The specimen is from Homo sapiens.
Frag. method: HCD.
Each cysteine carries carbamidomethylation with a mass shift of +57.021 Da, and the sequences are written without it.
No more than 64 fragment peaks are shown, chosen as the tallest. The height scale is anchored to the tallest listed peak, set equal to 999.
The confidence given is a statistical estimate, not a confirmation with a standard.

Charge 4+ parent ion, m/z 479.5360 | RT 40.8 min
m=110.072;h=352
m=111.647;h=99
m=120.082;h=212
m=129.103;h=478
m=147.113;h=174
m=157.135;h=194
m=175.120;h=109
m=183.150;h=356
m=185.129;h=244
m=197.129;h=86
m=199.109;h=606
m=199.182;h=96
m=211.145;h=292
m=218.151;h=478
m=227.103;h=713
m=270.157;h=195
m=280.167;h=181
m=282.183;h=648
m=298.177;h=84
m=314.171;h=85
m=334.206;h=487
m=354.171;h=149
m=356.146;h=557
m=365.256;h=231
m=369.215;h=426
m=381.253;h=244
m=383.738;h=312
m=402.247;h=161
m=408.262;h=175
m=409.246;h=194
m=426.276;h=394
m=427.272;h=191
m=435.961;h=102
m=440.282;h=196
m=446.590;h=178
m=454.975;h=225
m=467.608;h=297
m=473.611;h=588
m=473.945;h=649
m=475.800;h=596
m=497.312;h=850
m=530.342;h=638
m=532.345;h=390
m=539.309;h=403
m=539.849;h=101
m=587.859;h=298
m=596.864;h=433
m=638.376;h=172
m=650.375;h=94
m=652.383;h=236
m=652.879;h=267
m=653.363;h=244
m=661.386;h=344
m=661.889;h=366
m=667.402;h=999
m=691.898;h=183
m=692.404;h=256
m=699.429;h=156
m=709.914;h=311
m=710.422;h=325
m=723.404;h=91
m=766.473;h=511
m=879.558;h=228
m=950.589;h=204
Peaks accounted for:
ion	m/z
y(1)+	147.113
y(4)+	530.342
y(5)+	667.402
y(5)++	334.206
y(6)+	766.473
y(6)++	383.738
y(7)+	879.558
y(7)++	440.282
y(8)+	950.589
y(8)++	475.800
y(9)++	532.345
y(10)++	596.864
y(11)++	661.386
y(12)++	709.914
y(12)+++	473.611
b(4)+	426.276
b(5)+	497.312
b(7)+	723.404
y(1)-H2O+	129.103
y(5)-NH3+	650.375
y(10)-H2O++	587.859
y(11)-H2O++	652.383
y(11)-NH3++	652.879
b(2)-NH3+	199.109
b(4)-H2O+	408.262
b(4)-NH3+	409.246
internal IA-CO	157.135
internal PI-CO	183.150
internal IA	185.129
internal PI	211.145
internal PE	227.103
internal SPI-H2O	280.167
internal PIA	282.183
internal SPI	298.177
internal ELA	314.171
internal PEE	356.146
internal SPIA	369.215
imm. H	110.072
y(12)+++ M+1	473.945
y(11)++ M+1	661.889
y(12)++ M+1	710.422
Peptide: KSPIAPEELALVHNLRK (almost certain)
Mods: none; Calculated monoisotopic mass: 1914.1051 Da; Explained intensity: 77%; Protein match: Small ribosomal subunit protein mS29 (DAP3, P51398)